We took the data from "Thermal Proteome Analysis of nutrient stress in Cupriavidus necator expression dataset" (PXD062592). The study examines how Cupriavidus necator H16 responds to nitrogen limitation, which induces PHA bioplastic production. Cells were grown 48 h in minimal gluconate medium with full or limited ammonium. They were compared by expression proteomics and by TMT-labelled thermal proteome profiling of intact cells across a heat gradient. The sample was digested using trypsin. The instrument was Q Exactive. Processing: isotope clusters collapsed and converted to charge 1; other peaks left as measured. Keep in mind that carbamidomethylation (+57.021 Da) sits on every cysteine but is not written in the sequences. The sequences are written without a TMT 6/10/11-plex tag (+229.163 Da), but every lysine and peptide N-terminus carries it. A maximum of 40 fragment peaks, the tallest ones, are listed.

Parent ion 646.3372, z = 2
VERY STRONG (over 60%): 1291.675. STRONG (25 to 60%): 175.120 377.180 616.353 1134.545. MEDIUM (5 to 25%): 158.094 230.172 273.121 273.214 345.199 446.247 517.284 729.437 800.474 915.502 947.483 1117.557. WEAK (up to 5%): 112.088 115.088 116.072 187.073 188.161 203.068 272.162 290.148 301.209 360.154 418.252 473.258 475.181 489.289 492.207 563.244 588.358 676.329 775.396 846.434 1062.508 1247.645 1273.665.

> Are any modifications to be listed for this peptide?
No, nothing to report.

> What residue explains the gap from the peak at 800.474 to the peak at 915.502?
Measured gap 115.028 versus residue mass 115.027: a match to aspartate (D).

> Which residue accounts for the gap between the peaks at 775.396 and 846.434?
The residue matching the gap of 71.038 is alanine (A), residue mass 71.037.

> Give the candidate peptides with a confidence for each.
DTAVLADSDR (99%)

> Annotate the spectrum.
imm. R-NH3 (112.088), y1-NH3 (158.094), y1 (175.120), AD internal (187.073), DS internal (203.068), cleaved tag (230.172), TAV internal (272.162), y2-NH3 (273.121), y2 (290.148), b1 (345.199), y3-NH3 (360.154), y3 (377.180), a2 (418.252), b2 (446.247), y4-NH3 (475.181), a3 (489.289), y4 (492.207), b3 (517.284), y5 (563.244), a4 (588.358), b4 (616.353), y6 (676.329), b5 (729.437), y7 (775.396), b6 (800.474), y8 (846.434), b7 (915.502), y9 (947.483), b9 (1117.557), prec (1291.675)

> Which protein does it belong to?
Hypothetical outer membrane protein (H16_A2046, Q0KA25), residues 84 to 93.

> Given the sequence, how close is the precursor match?
Compared with the calculated m/z (646.3382), the error amounts to -1.5 ppm.

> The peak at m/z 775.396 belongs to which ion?
The ion y7 gives the peak at m/z 775.396; it corresponds to the last 7 residues (VLADSDR), charge 1+.